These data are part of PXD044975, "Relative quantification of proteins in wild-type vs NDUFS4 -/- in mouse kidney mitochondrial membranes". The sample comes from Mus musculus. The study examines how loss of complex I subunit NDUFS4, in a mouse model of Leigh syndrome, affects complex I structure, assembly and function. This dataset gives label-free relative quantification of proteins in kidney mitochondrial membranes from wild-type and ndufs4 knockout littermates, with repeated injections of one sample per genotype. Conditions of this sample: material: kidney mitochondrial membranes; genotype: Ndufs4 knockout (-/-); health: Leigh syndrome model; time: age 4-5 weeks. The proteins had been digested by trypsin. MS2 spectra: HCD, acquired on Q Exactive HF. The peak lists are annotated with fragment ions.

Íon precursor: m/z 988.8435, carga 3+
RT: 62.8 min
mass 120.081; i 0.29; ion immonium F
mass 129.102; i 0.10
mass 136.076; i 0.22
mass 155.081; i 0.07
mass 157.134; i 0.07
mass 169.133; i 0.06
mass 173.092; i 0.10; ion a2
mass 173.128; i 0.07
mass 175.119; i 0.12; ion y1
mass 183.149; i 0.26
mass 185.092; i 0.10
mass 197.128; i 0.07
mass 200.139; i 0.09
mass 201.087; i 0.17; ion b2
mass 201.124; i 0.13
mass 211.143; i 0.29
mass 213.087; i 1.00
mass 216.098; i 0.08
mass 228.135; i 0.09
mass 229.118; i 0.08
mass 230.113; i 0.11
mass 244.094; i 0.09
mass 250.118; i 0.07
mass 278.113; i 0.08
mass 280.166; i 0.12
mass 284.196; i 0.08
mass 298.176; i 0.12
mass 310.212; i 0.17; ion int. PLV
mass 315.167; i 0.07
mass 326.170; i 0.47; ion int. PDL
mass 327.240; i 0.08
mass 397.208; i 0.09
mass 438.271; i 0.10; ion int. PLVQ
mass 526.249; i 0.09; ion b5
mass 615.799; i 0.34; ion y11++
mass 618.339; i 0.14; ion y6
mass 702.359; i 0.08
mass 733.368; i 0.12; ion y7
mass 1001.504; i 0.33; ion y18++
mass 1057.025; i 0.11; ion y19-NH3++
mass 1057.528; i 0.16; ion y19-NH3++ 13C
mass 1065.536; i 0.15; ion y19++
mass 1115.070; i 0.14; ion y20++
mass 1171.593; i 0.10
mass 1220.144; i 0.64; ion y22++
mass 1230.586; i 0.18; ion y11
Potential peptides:
  AEPDLPLVQPVFITVDPERDDVAAMAR: probable, 90%
Chemical formula: C131H210N34O42S
Error: +0.8 ppm
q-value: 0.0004
Protein's organism: Mus musculus
Observed mass: 2963.509 Da
Residues whose order the peaks leave open: A1-E2, P3-L5, P6-L7, P10-D16, P17-D20, V22-A26